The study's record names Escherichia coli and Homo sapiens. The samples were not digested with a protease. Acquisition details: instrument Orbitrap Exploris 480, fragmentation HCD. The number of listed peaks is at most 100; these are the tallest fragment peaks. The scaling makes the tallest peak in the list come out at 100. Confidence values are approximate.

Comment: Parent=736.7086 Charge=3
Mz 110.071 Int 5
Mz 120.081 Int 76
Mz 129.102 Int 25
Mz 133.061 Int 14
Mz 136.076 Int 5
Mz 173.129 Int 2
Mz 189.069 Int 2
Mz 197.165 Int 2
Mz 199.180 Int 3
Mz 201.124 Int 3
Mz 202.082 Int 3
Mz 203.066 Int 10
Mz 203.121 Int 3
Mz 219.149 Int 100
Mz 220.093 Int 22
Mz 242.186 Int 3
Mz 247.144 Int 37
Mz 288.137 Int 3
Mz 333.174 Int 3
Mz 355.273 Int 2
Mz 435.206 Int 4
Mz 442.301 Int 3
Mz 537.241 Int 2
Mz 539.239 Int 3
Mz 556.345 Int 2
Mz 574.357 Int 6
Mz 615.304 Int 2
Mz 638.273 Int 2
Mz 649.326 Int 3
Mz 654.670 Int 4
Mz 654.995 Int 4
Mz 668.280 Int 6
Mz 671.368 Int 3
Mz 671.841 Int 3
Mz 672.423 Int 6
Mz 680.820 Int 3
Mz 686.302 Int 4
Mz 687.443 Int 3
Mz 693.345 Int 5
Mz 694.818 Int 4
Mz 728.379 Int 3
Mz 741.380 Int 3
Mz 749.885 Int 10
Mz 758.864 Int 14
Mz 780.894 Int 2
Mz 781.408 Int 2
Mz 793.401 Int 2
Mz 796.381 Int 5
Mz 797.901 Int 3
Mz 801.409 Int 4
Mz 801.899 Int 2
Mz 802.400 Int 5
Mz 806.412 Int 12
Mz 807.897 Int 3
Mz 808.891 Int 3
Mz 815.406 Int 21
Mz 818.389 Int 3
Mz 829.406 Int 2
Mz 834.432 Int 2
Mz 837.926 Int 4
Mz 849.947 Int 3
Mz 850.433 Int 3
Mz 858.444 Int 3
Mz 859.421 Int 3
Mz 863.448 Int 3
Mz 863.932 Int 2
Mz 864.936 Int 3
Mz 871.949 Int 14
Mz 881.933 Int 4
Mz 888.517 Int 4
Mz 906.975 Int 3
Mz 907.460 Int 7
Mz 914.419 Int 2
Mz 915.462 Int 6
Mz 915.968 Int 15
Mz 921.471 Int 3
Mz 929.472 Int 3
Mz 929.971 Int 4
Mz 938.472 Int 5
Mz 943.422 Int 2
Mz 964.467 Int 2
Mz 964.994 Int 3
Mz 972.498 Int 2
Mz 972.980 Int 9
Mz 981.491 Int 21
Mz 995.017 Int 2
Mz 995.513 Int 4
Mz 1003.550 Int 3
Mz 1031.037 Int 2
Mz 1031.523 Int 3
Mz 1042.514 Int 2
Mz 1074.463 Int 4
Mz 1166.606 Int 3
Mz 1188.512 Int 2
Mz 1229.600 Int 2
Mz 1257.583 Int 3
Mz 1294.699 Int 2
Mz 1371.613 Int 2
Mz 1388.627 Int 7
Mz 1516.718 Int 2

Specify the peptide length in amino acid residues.
Residue count: 19.

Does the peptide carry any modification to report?
No.

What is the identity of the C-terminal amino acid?
N (asparagine).

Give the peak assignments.
mz,ion
133.061,y1+ +N
220.093,y2+ +S
333.174,y3+ +I
574.357,y5+ +KI
687.443,y6+ +L
888.517,y8+ +NS
1003.550,y9+ +D
1166.606,y10+ +Y
1294.699,y11+ +K
837.926,y14++ +NHE
915.968,y16++ +GV
981.491,y17++ +M
247.144,b2+ +FV
435.206,b4+ +MG
914.419,b8+
1042.514,b9+ +K
881.933,b15++
938.472,b16++ +I
995.017,b17++ +I
202.082,y2-H2O+
203.066,y2-NH3+
556.345,y5-H2O+
829.406,y14-NH3++
907.460,y16-NH3++
972.980,y17-NH3++
929.472,b16-H2O++
219.149,a2+
173.129,internal-SL-CO
189.069,internal-MG
201.124,internal-SL
242.186,internal-LK
288.137,internal-VMG
355.273,internal-LKI
442.301,internal-SLKI
110.071,H immonium
120.081,F immonium
136.076,Y immonium
929.971,b16-H2O++ isotope
995.513,b17++ isotope

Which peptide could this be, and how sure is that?
FVMGVNHEKYDNSLKIISN
Chance of being right: 0.99